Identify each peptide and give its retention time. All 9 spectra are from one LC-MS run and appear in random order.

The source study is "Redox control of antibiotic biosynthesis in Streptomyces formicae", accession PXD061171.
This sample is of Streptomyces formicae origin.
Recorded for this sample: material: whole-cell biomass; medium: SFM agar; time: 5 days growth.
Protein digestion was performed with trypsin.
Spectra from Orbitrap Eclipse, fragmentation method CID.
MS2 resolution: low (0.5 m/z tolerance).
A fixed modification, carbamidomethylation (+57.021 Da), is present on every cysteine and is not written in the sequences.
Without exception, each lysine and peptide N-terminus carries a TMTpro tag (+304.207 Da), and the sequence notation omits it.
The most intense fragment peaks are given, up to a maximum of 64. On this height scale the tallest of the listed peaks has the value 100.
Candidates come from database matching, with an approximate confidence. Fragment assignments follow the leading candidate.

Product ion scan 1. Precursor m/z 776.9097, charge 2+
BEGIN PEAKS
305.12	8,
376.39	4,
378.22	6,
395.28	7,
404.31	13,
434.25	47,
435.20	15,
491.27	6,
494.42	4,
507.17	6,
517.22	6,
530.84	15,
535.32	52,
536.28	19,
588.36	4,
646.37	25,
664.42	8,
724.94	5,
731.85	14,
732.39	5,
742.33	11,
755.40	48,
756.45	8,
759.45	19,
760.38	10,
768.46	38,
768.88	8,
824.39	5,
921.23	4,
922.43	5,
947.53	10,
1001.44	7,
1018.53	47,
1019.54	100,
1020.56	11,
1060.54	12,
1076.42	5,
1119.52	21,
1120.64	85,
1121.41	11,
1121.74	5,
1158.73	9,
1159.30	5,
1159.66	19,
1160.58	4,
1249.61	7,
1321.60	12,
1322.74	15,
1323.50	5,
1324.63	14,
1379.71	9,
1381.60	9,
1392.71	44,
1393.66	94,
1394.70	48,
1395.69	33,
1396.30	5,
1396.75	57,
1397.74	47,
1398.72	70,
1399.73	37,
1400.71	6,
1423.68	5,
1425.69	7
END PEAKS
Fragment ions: y3 at 395.28, y4 at 494.42, y6 at 664.42, y7 at 824.39, y9 at 1018.53, y10 at 1119.52, b1 at 434.25, b2 at 535.32, b8 at 1158.73, b9 at 1321.60, y3-NH3 at 378.22, y6-H2O at 646.37, y9-NH3 at 1001.44, b2-H2O at 517.22, a2 at 507.17, b1 iso1 at 435.20, b2 iso1 at 536.28
Suggested sequence: ETPPCGIVYGR
Reliability: secure, 99%
RT: 58.0 min

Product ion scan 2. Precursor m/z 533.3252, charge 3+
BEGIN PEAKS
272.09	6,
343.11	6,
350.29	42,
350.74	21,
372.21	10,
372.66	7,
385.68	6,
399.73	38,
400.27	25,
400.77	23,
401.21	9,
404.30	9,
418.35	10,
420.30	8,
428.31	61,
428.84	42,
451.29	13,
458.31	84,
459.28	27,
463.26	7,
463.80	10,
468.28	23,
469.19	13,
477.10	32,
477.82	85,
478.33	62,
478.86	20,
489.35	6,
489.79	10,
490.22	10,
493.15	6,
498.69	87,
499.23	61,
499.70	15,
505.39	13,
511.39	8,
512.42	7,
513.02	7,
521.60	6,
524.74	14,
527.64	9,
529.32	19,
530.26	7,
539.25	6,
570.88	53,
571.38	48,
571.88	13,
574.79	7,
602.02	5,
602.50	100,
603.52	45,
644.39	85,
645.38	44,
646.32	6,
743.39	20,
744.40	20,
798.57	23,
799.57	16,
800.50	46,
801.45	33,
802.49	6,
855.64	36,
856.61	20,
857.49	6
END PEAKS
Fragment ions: y4 at 458.31, y5 at 529.32, y6 at 644.39, y7 at 743.39, y7++ at 372.21, y8 at 800.50, y10++ at 498.69, b1 at 418.35, b3 at 602.50, b5 at 798.57, b6 at 855.64, b6++ at 428.31, b7++ at 477.82, b9++ at 570.88, y5-H2O at 511.39, precursor-H2O+++ at 527.64, y4 iso1 at 459.28, y5 iso1 at 530.26, b3 iso1 at 603.52, y6 iso1 at 645.38, b6 iso1 at 856.61
Suggested sequence: LLAPVGVDAPSVR
Reliability: secure, 99%
RT: 78.9 min

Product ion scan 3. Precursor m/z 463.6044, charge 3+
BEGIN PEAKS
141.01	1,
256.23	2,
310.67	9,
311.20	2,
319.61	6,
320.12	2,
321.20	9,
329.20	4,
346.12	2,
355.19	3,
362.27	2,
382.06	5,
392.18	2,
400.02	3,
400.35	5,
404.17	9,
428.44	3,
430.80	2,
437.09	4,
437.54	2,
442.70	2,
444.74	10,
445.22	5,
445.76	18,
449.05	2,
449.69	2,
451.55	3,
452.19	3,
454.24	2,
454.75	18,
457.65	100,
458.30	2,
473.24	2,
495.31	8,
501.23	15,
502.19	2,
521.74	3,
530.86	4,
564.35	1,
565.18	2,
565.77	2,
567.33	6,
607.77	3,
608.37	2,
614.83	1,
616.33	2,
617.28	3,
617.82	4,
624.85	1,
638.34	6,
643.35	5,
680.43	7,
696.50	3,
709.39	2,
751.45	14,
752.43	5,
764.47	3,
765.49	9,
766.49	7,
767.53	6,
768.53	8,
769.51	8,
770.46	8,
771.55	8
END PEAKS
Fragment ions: y3 at 329.20, y4 at 400.35, y5 at 501.23, y6 at 638.34, y6++ at 319.61, y7 at 709.39, y7++ at 355.19, b1 at 404.17, b2 at 567.33, b3 at 680.43, b4 at 751.45, b5++ at 444.74, b6++ at 495.31, b7++ at 530.86, y6-H2O++ at 310.67, precursor-H2O+++ at 457.65, y5 iso1 at 502.19, b4 iso1 at 752.43
Suggested sequence: VYIAHTAPGR
Reliability: secure, 99%
RT: 48.8 min

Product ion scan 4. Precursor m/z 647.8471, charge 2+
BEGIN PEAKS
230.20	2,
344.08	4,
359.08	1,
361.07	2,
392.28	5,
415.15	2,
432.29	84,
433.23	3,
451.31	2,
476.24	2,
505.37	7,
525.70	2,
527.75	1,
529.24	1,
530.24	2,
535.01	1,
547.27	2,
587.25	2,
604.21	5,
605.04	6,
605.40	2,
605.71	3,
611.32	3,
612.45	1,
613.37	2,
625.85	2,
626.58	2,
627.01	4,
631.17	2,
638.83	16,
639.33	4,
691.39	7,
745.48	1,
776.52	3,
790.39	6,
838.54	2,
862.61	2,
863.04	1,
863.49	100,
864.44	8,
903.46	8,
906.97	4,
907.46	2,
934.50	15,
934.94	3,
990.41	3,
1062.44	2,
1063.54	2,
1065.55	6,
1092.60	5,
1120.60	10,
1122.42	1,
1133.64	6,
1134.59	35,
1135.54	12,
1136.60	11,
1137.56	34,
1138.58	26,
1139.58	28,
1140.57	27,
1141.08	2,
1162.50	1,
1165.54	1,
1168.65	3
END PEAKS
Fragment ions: y3 at 432.29, y4 at 547.27, y5 at 604.21, y6 at 790.39, y7 at 903.46, b1 at 392.28, b2 at 505.37, b3 at 691.39, b5 at 863.49, b6 at 934.50, b7 at 1120.60, y3-NH3 at 415.15, y5-NH3 at 587.25, a7 at 1092.60, precursor-H2O++ at 638.83, y3 iso1 at 433.23, b5 iso1 at 864.44
Suggested sequence: SLWGDAWR
Reliability: secure, 99%
RT: 80.6 min

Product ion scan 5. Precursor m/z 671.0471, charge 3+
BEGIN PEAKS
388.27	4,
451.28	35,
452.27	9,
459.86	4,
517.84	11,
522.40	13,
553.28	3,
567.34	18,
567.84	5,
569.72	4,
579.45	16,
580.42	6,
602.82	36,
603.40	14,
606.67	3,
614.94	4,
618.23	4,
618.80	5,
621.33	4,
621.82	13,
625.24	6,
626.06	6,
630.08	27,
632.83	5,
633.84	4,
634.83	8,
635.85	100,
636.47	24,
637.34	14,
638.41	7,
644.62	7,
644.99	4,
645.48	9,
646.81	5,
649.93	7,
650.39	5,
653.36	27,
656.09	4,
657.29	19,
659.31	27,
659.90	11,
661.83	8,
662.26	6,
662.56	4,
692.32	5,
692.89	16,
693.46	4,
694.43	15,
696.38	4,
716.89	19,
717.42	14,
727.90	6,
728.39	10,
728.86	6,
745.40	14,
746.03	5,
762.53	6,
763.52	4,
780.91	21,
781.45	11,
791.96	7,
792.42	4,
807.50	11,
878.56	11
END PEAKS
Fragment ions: y1 at 451.28, y2 at 522.40, y3 at 579.45, y4 at 694.43, y5 at 807.50, y6 at 878.56, b7++ at 517.84, b8++ at 567.34, b9++ at 602.82, b10++ at 659.31, b11++ at 716.89, b12++ at 745.40, b13++ at 780.91, y3 iso1 at 580.42
Suggested sequence: AYVHAGMVALDGAK
Reliability: secure, 99%
RT: 70.9 min

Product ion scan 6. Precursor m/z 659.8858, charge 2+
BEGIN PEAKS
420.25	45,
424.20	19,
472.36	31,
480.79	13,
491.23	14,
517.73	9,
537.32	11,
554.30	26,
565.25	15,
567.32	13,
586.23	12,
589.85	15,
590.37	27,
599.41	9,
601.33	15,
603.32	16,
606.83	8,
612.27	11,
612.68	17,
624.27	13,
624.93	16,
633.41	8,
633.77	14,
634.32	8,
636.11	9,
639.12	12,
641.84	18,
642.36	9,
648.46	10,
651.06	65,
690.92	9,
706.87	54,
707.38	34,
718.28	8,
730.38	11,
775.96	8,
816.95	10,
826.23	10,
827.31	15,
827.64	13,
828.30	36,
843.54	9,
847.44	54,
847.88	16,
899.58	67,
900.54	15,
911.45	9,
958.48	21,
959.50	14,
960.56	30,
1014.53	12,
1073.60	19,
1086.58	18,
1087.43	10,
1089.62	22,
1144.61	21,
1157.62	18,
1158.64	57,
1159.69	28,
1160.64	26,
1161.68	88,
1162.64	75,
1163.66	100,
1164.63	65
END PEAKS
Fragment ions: y4 at 472.36, y5 at 601.33, y7 at 828.30, y8 at 899.58, b1 at 420.25, b2 at 491.23, b3 at 590.37, b5 at 847.44, b6 at 960.56, b7 at 1073.60, b8 at 1144.61, precursor-H2O++ at 651.06, y8 iso1 at 900.54
Suggested sequence: DAVQELIAR
Reliability: secure, 99%
RT: 69.8 min

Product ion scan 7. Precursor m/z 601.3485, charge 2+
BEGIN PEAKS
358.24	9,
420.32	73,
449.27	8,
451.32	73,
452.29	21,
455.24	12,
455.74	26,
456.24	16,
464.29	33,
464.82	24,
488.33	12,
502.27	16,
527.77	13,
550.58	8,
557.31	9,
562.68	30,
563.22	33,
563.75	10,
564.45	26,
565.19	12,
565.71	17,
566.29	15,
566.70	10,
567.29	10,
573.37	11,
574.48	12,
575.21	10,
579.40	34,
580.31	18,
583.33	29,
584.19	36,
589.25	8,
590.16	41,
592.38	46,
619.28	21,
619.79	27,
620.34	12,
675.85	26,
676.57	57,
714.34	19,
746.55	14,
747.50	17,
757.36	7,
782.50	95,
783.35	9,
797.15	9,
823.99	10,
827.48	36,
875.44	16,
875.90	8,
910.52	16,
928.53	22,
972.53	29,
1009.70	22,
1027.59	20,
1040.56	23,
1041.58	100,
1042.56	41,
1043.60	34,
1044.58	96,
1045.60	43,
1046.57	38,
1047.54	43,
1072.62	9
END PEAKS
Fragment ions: y4 at 488.33, y6 at 782.50, b1 at 420.32, b3 at 714.34, b4 at 827.48, b5 at 928.53, b6 at 1027.59, y3-NH3 at 358.24, b5-H2O at 910.52, precursor-H2O++ at 592.38, y6 iso1 at 783.35
Suggested sequence: DFFITVR
Reliability: secure, 99%
RT: 82.1 min

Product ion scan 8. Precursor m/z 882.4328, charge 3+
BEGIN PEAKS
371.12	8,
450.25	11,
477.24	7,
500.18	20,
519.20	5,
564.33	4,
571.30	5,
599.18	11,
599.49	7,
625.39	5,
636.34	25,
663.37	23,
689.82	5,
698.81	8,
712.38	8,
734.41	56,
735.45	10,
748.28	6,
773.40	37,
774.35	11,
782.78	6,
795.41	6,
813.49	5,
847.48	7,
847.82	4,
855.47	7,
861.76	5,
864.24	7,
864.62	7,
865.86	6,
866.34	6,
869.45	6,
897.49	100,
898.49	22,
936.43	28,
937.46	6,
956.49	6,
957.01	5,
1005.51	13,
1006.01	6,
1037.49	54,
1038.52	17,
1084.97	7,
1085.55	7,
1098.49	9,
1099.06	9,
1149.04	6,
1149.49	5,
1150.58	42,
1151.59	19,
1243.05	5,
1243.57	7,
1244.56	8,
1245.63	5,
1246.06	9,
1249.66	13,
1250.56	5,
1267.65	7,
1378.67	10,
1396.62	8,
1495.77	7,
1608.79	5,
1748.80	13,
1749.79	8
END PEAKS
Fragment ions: y4 at 450.25, y5 at 636.34, y6 at 773.40, y7 at 936.43, y8 at 1037.49, y8++ at 519.20, y9 at 1150.58, y10 at 1249.66, y11 at 1378.67, y13++ at 782.78, y15 at 1748.80, y16++ at 956.49, y19++ at 1084.97, b2 at 477.24, b3 at 564.33, b4 at 663.37, b5 at 734.41, b6 at 897.49, b10 at 1267.65, b11 at 1396.62, b11++ at 698.81, b12 at 1495.77, b12++ at 748.28, b13 at 1608.79, b14++ at 855.47, b16++ at 1005.51, b17++ at 1098.49, b18++ at 1149.04, a6 at 869.45, b5 iso1 at 735.45, y6 iso1 at 774.35, b6 iso1 at 898.49, y7 iso1 at 937.46, y8 iso1 at 1038.52, y9 iso1 at 1151.59, y10 iso1 at 1250.56, y15 iso1 at 1749.79
Suggested sequence: GDSVAYPSGEEVITYHWTSSR
Reliability: secure, 99%
RT: 71.8 min

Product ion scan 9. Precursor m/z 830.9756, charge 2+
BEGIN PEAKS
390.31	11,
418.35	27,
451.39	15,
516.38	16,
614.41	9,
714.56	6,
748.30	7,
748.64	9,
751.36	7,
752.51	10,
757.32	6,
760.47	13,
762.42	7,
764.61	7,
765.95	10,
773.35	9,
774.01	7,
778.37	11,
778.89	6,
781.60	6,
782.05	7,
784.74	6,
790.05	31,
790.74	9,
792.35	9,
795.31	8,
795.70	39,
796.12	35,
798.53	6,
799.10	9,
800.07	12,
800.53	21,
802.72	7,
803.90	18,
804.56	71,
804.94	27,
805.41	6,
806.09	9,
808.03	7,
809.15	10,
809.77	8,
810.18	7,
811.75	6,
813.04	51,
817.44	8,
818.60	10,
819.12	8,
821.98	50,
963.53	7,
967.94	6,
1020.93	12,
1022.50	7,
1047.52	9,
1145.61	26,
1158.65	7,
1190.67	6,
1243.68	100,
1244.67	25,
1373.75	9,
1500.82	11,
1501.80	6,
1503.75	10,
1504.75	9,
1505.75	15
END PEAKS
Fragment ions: y4 at 516.38, y9 at 1047.52, y11 at 1243.68, b1 at 418.35, b3 at 614.41, b5 at 802.72, b8 at 1145.61, b10 at 1373.75, a1 at 390.31, precursor-H2O++ at 821.98
Suggested sequence: LPVSTEVDVELR
Reliability: secure, 98%
RT: 79.0 min